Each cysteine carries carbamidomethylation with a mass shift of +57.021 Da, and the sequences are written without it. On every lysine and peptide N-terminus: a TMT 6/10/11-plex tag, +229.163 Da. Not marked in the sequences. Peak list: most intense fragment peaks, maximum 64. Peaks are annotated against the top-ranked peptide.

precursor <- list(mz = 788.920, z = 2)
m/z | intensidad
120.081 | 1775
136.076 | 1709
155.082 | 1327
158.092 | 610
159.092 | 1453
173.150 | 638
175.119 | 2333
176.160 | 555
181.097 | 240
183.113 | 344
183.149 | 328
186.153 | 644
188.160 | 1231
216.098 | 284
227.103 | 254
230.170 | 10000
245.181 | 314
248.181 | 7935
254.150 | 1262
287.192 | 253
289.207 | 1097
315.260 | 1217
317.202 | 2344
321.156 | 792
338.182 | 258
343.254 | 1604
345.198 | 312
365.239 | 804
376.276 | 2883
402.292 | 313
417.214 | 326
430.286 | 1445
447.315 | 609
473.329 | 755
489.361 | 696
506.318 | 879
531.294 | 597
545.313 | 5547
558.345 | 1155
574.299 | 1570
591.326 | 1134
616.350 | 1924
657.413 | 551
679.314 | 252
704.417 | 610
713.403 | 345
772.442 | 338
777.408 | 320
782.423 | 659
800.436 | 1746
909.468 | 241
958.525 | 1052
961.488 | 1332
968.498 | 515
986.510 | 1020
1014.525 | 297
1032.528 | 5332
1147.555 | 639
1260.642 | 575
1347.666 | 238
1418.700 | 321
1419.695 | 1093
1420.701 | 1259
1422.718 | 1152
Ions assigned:
175.119 → y1 +R
338.182 → y2 +Y
591.326 → y5 +PGV
777.408 → y6 +W
961.488 → y8 +PS
1032.528 → y9 +A
1147.555 → y10 +D
1260.642 → y11 +L
317.202 → b1 +S
430.286 → b2 +L
545.313 → b3 +D
616.350 → b4 +A
713.403 → b5 +P
800.436 → b6 +S
986.510 → b7 +W
158.092 → y1-NH3
321.156 → y2-NH3
574.299 → y5-NH3
1014.525 → y9-H2O
782.423 → b6-H2O
968.498 → b7-H2O
289.207 → a1
402.292 → a2
772.442 → a6
958.525 → a7
155.082 → int. PG
254.150 → int. PGV
417.214 → int. PGVY
136.076 → Imm-Y
159.092 → Imm-W
230.170 → tag ion
Proposed peptides:
* SLDAPSWPGVYR (near certain)
Elemental formula: C70[13C]4H110N17[15N]O20; Calculated mass: 1575.8248 Da; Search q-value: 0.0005; Protein match: Nucleoporin NUP188 (NUP188, Q5SRE5); Taxon: Homo sapiens; Precursor neutral mass: 1575.825 Da

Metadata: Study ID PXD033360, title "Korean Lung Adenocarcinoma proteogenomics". The sample was sourced from Homo sapiens. The digesting enzyme was trypsin. The mass spectrometer used was Q Exactive, with HCD as the fragmentation method.